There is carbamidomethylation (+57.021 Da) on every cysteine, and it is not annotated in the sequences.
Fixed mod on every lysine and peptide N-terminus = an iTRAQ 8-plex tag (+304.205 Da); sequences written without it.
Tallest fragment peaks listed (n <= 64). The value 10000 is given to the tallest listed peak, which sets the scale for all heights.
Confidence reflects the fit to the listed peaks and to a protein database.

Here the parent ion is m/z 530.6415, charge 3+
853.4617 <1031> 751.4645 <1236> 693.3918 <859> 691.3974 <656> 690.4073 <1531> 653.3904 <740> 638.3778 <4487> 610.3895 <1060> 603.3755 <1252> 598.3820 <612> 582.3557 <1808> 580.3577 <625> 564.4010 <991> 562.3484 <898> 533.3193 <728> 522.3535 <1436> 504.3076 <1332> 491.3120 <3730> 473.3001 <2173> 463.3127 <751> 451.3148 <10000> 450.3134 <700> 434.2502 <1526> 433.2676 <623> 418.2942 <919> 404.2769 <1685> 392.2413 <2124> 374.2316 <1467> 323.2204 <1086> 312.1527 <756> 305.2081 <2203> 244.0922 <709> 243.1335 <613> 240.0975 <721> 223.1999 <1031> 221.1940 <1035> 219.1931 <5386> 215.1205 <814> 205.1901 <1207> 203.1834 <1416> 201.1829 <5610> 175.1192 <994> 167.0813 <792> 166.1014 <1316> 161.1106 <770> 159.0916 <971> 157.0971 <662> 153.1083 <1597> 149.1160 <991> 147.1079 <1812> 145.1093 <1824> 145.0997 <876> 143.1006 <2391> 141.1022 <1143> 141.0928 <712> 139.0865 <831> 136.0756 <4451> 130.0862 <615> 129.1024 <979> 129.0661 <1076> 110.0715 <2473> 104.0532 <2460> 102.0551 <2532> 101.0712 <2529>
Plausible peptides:
* SVFLEQMK (prob. 99%)
Calculated monoisotopic mass: 1588.9108 Da | Error: -5.1 ppm | Bond coverage: 6 of 7 | Observed mass: 1588.903 Da
Matched peaks: imm Q (101.0712); imm E (102.0551); imm M (104.0532); b1 (392.2413); y1 (451.3148); a2 (463.3127); b2-H2O (473.3001); b2 (491.3120); y2 (582.3557); a3 (610.3895); b3 (638.3778); y3-NH3 (693.3918); b4 (751.4645)

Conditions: The enzyme used for digestion was trypsin. MS used: Q Exactive.